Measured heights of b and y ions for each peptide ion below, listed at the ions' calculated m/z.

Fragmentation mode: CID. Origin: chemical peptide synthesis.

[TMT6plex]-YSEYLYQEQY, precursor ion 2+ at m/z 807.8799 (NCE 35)
310.140	90	y2
393.234	30	b1
439.182	80	y3
480.266	20	b2
567.241	250	y4
609.308	130	b3
730.304	370	y5
772.371	210	b4
843.388	110	y6
885.456	919	b5
1006.452	70	y7
1048.519	999	b6
1135.494	10	y8
1176.578	639	b7
1222.526	20	y9
1305.620	350	b8

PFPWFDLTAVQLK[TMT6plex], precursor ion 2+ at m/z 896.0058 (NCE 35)
342.181	20	b3
376.276	669	y1
489.360	380	y2
501.331	20	y7 2+
528.261	70	b4
558.845	20	y8 2+
617.418	629	y3
632.379	40	y9 2+
675.329	110	b5
716.487	569	y4
725.419	10	y10 2+
773.945	999	y11 2+
787.524	360	y5
790.356	120	b6
847.479	180	y12 2+
888.572	639	y6
903.440	50	b7
1001.656	180	y7
1004.488	80	b8
1075.525	250	b9
1116.683	240	y8
1174.593	210	b10
1263.751	170	y9
1302.652	190	b11
1415.736	270	b12
1449.830	270	y10
1546.883	70	y11

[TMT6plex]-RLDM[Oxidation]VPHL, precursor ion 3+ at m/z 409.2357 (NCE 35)
132.102	53	y1
269.161	26	y2
307.695	579	b3 2+
366.214	999	y3
381.212	421	b4 2+
430.747	289	b5 2+
479.273	237	b6 2+
547.803	920	b7 2+
612.317	79	y5

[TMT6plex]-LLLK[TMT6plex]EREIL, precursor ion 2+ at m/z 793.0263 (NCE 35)
343.254	220	b1
456.338	210	b2
463.844	50	b4 2+
508.819	30	y6 2+
528.365	90	b5 2+
530.330	360	y4
565.361	30	y7 2+
569.422	120	b3
606.416	400	b6 2+
621.903	110	y8 2+
659.372	110	y5
670.937	779	b7 2+
727.479	999	b8 2+
926.680	140	b4
1016.630	230	y6
1055.723	340	b5
1129.714	260	y7
1242.798	350	y8

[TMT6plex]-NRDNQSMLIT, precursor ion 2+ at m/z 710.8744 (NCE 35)
429.225	10	b5 2+
472.741	50	b6 2+
538.261	250	b7 2+
539.271	110	y9 2+
594.803	999	b8 2+
615.341	90	b3
651.345	729	b9 2+
692.365	20	y6
857.443	10	b5
944.475	10	b6
1075.515	40	b7
1188.599	80	b8